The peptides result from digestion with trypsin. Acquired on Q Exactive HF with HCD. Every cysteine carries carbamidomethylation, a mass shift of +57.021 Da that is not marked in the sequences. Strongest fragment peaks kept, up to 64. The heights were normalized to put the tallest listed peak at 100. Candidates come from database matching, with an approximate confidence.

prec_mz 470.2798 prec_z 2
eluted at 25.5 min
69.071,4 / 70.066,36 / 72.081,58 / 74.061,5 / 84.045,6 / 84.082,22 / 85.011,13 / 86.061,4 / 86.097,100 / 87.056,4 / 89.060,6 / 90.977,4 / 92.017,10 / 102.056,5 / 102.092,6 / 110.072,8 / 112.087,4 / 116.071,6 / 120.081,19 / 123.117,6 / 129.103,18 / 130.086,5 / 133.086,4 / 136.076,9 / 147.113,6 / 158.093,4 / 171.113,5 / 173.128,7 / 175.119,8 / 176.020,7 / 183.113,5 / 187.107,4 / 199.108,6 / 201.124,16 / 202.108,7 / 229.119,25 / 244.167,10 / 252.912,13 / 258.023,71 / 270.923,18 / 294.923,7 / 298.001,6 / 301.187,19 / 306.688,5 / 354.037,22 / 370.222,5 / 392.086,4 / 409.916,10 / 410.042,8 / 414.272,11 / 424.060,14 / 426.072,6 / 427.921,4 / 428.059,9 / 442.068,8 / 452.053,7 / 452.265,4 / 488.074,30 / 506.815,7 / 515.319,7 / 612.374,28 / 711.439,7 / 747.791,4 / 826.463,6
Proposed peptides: {"IDVPTLGPK": "confident, 99%"}
PTMs: none; Elemental formula: C43H74N10O13; Calculated monoisotopic mass: 938.5437 Da; Precursor mass error: +1.5 ppm; Explained intensity: 49%; Backbone bonds with an ion: 8 of 8; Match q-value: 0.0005; Precursor neutral mass: 938.545 Da; Residues whose order the peaks leave open: none
Explained peaks: y(1) +K 147.113, y(2) +P 244.167, y(3) +G 301.187, y(4) +L 414.272, y(5) +T 515.319, y(6) +P 612.374, y(6)++ 306.688, y(7) +V 711.439, y(8) +D 826.463, b(2) +ID 229.119, y(1)-H2O 129.103, y(1)-NH3 130.086, a(2) 201.124, internal LG 171.113, internal PT 199.108, imm P 70.066, imm V 72.081, imm T 74.061, imm K-NH3 84.082, imm L/I 86.097